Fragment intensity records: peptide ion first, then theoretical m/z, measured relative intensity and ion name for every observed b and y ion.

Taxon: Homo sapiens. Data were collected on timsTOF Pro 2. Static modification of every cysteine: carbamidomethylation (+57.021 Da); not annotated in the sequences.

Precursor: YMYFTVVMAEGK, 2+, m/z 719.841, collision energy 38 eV
295.111=761 (b2), 333.177=502 (y3), 404.214=447 (y4), 458.174=421 (b3), 535.254=690 (y5), 605.243=193 (b4),
634.323=660 (y6), 706.291=513 (b5), 733.391=274 (y7), 805.359=411 (b6), 834.439=1000 (y8), 981.507=406 (y9),
1144.571=386 (y10), 1275.611=223 (y11)

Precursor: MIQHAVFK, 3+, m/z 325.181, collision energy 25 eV
294.181=425 (y2), 393.250=475 (y3), 421.748=1000 (y7++), 464.287=518 (y4), 601.346=784 (y5), 729.404=173 (y6)

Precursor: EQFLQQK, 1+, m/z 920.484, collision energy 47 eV
403.230=1000 (y3), 405.177=618 (b3), 516.314=294 (y4), 518.261=699 (b4), 663.382=699 (y5), 774.378=412 (b6),
791.441=566 (y6)

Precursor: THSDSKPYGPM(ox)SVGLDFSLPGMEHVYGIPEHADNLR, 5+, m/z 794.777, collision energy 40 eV
239.114=197 (b2), 326.146=345 (b3), 363.188=609 (y6++), 377.180=271 (b7++), 402.246=338 (y3), 441.173=257 (b4),
476.236=1000 (y8++), 517.273=363 (y4), 528.205=137 (b5), 588.310=518 (y5), 609.266=426 (b11++), 642.820=342 (y11++),
652.782=398 (b12++), 656.300=187 (b6), 692.354=306 (y12++), 702.317=620 (b13++), 725.369=423 (y6), 730.827=426 (b14++),
753.353=447 (b7), 760.884=377 (y13++), 787.369=327 (b15++), 825.405=155 (y14++), 844.883=472 (b16++), 854.411=423 (y7),
890.925=296 (y15++), 916.416=215 (b8), 918.417=345 (b17++), 919.436=317 (y16++), 951.464=841 (y8), 961.933=239 (b18++),
967.963=796 (y17++), 973.437=211 (b9), 1018.475=468 (b19++), 1024.505=454 (y18++), 1064.548=299 (y9), 1068.021=405 (y19++),
1070.490=324 (b10), 1095.512=268 (b21++), 1121.570=63 (y10), 1141.555=215 (y20++), 1161.032=225 (b22++), 1199.068=303 (y21++),
1217.526=70 (b11), 1225.554=225 (b23++), 1284.121=222 (y23++), 1284.633=359 (y11), 1383.702=461 (y12), 1450.689=109 (y26++)

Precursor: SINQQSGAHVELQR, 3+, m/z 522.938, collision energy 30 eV
416.262=549 (y3), 443.225=180 (b4), 455.249=1000 (y8++), 498.765=787 (y9++), 545.304=812 (y4), 562.794=795 (y10++),
571.283=590 (b5), 626.823=951 (y11++), 644.373=885 (y5), 658.315=869 (b6), 683.845=688 (y12++), 781.432=623 (y6),
852.469=836 (y7), 909.490=926 (y8), 996.522=787 (y9), 1124.581=680 (y10)

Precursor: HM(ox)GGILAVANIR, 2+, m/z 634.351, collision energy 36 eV
473.283=494 (y4), 572.352=596 (y5), 795.418=112 (b8), 926.578=1000 (y9), 980.498=629 (b10), 983.600=371 (y10)

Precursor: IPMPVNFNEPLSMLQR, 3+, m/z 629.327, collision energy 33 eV
303.178=222 (y2), 342.185=473 (b3), 416.262=588 (y3), 422.739=444 (y7++), 439.237=346 (b4), 538.306=362 (b5),
547.302=494 (y4), 634.334=1000 (y5), 652.349=346 (b6), 747.418=914 (y6), 799.417=243 (b7), 844.471=770 (y7),
913.460=506 (b8), 973.514=169 (y8), 1042.503=601 (b9), 1087.556=321 (y9)

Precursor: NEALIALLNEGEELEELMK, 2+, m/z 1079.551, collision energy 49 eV
244.093=832 (b2), 278.153=881 (y2), 315.130=1000 (b3), 428.214=970 (b4), 541.298=772 (b5), 612.335=951 (b6),
725.419=713 (b7), 762.407=584 (y6), 838.503=802 (b8), 891.449=446 (y7), 1077.513=940 (y9), 1081.589=624 (b10),
1206.556=792 (y10), 1320.599=396 (y11), 1433.683=693 (y12), 1546.767=525 (y13), 1617.804=109 (y14)

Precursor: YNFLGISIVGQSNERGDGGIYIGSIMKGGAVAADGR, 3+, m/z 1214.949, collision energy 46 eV
347.167=89 (y3), 573.308=852 (y12++), 708.372=89 (b6), 773.390=89 (y9), 954.486=208 (y20++), 1032.526=1000 (y11),
1145.609=525 (y12), 1249.619=792 (b24++), 1435.729=555 (b27++), 1648.840=89 (b33++)

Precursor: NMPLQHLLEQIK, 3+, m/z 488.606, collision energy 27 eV
517.298=163 (y4), 561.338=1000 (y9++), 609.864=682 (y10++), 630.382=248 (y5), 743.466=155 (y6), 880.525=496 (y7),
1008.584=256 (y8)

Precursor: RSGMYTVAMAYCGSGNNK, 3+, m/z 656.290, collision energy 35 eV
398.195=496 (b7++), 432.202=362 (b4), 433.713=842 (b8++), 450.187=638 (y8++), 519.252=504 (y5), 534.752=905 (b10++),
551.226=858 (y10++), 576.274=890 (y6), 595.266=779 (b5), 696.299=1000 (b12++), 696.313=929 (b6), 736.304=480 (y7),
795.382=496 (b7), 866.419=992 (b8), 899.368=1000 (y8), 970.405=716 (y9), 997.459=614 (b9), 1068.496=354 (b10),
1101.445=543 (y10), 1172.482=331 (y11), 1231.560=622 (b11)

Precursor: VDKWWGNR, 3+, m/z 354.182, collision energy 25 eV
289.162=156 (y2), 346.183=298 (y3), 481.236=468 (y7++), 529.277=249 (b4), 532.263=629 (y4), 718.342=1000 (y5),
846.437=46 (y6)